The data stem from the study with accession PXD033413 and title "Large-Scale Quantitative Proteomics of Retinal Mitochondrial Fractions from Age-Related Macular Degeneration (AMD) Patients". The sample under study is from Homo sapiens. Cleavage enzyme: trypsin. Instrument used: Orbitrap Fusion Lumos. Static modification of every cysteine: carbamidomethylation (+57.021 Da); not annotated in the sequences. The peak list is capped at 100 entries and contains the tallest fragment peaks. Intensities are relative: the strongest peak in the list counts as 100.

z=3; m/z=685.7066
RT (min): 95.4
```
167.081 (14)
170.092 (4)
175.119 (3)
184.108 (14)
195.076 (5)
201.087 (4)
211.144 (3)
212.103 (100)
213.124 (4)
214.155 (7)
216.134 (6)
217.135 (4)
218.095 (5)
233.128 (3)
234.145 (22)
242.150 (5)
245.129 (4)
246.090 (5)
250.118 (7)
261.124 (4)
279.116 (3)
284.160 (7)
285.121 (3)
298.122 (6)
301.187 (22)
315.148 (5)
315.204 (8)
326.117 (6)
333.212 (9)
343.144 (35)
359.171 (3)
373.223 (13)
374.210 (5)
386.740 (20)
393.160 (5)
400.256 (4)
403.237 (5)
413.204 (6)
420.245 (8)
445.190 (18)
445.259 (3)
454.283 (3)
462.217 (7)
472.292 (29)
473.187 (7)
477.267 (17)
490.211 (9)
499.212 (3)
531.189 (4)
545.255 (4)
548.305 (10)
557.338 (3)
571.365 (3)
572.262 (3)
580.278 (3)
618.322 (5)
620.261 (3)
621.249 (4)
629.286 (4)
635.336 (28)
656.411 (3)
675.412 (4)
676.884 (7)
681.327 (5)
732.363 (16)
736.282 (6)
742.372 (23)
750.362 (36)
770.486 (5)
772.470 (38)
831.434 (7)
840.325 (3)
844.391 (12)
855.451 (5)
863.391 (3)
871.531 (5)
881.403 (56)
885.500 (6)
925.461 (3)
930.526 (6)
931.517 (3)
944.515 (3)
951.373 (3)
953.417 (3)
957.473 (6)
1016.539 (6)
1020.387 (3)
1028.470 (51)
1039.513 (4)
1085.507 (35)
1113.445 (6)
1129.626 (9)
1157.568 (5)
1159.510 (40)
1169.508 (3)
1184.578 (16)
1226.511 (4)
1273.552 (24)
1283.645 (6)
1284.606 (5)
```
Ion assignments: 772.470 [y(7)], 1085.507 [b(10)], 742.372 [b(7)], 301.187 [y(3)], 386.740 [y(7)++], 1184.578 [b(11)], 284.160 [y(3)-NH3], 1283.645 [b(12)], 855.451 [b(8)], 871.531 [y(8)], 315.148 [b(6)++], 400.256 [y(4)], 629.286 [b(6)], 675.412 [y(6)], 572.262 [b(5)]
Sequence: KAQDEGLLS(fo)DVVPFKVPGK
Chance of being right: 85%
Other candidates: something unlisted - 15%
Precursor mass error: -3.3 ppm; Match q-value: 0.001; Protein match: Trifunctional enzyme subunit beta, mitochondrial (HADHB, P55084); Location: 254-272; Species: Homo sapiens